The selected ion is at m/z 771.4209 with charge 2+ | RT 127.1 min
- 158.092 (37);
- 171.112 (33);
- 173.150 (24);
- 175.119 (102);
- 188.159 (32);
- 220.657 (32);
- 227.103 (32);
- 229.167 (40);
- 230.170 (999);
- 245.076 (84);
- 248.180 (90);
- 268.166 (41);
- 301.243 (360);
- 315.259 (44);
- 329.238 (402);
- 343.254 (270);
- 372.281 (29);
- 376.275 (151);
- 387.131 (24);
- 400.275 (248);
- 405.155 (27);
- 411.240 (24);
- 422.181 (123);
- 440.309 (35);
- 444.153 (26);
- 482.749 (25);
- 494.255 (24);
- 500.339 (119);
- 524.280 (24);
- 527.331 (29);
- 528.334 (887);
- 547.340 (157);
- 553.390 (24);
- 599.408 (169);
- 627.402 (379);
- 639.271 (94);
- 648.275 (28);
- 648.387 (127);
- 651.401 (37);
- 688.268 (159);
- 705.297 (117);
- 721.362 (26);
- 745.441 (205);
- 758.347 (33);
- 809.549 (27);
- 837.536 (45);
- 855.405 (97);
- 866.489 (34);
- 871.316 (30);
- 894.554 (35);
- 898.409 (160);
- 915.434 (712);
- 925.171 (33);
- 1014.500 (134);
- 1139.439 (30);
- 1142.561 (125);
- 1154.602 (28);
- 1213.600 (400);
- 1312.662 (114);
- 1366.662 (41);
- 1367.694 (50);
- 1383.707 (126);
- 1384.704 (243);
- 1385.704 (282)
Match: (tmt)-VAQVPLGPEC(cam)SR
Assignment confidence: 99%
Also possible: -
Mods: a TMT 6/10/11-plex tag on the N-terminus and carbamidomethylation on C10; Chemical formula: C63[13C]4H113N18[15N]O20S; Matched intensity: 69%; Protein match: Glypican-1 (GPC1, P35052); Protein's organism: Homo sapiens; Order not fixed by the main ion series: P5-L6, P8-E9, C10-S11
Peaks accounted for: 230.17 whole tag, 528.33 b3, 915.43 y8, 329.24 b1, 1213.60 y11, 627.40 b4, 301.24 a1, 400.28 b2, 599.41 a4, 898.41 y8-NH3, 688.27 y6-NH3, 1014.50 y9, 1142.56 y10, 422.18 y3, 500.34 a3, 705.30 y6, 175.12 y1, 837.54 b6, 268.17 PLG internal, 158.09 y1-NH3, 894.55 b7, 171.11 LG internal, 227.10 PE internal, 372.28 a2, 648.28 y5, 809.55 a6, 405.16 y3-NH3, 444.15 GPEC(cam) internal, 387.13 PEC(cam) internal
Probably co-isolated: (tmt)-LPPNTNDEVDEDPTGNK(tmt), 3+, precursor 771.73. Ions: 376.28 y1, 440.31 b2, 547.34 y3, 648.39 y4, 651.40 b4, 745.44 y5, 866.49 b6

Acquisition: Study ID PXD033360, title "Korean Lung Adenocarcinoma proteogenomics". The material is from Homo sapiens. Recorded for this sample: material: lung tissue; clinical group: never-smoker lung adenocarcinoma without EGFR or ALK alteration; extract: tryptic peptides, high-pH reversed-phase fraction, global proteome; fraction: 18. Digestion: trypsin. Instrument: Q Exactive, HCD.